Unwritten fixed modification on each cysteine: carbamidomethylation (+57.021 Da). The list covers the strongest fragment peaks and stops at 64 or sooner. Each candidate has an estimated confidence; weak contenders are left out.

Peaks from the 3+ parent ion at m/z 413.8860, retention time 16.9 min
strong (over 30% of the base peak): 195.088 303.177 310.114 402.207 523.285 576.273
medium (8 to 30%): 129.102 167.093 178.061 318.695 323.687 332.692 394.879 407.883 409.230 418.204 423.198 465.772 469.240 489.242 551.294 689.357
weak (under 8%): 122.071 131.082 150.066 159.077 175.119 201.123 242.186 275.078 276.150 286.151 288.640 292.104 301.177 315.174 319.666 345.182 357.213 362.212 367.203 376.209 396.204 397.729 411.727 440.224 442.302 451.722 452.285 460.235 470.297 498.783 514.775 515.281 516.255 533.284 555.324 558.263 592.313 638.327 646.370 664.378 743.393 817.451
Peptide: GHDLKISADQR, 99%
Mods: none
Precursor error: -0.5 ppm
Explained intensity: 81%
Backbone bonds with an ion: 10 of 10
Peaks accounted for: 131.082 [SA-CO internal]; 159.077 [SA internal]; 167.093 [a2]; 175.119 [y1]; 195.088 [b2]; 201.123 [IS internal]; 242.186 [LK internal]; 276.150 [b5(2+)]; 286.151 [y2-NH3]; 288.640 [y5(2+)]; 292.104 [b3-H2O]; 303.177 [y2]; 310.114 [b3]; 323.687 [b6-H2O(2+)]; 332.692 [b6(2+)]; 345.182 [y6(2+)]; 357.213 [DLK internal]; 367.203 [b7-H2O(2+)]; 376.209 [b7(2+)]; 394.879 [y10(3+)]; 407.883 [precursor-H2O(3+)]; 409.230 [y7(2+)]; 411.727 [b8(2+)]; 418.204 [y3]; 423.198 [b4]; 442.302 [LKIS internal]; 460.235 [b9-H2O(2+)]; 465.772 [y8(2+)]; 469.240 [b9(2+)]; 470.297 [DLKI internal]; 489.242 [y4]; 514.775 [y9-NH3(2+)]; 515.281 [y9-NH3(2+) iso1]; 523.285 [y9(2+)]; 533.284 [b5-H2O]; 551.294 [b5]; 558.263 [y5-H2O]; 576.273 [y5]; 646.370 [b6-H2O]; 664.378 [b6]; 689.357 [y6]; 817.451 [y7]

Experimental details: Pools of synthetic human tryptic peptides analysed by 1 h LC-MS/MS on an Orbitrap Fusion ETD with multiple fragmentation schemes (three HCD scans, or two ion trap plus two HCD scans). The data were collected using HCD fragmentation. Source: synthetic peptides.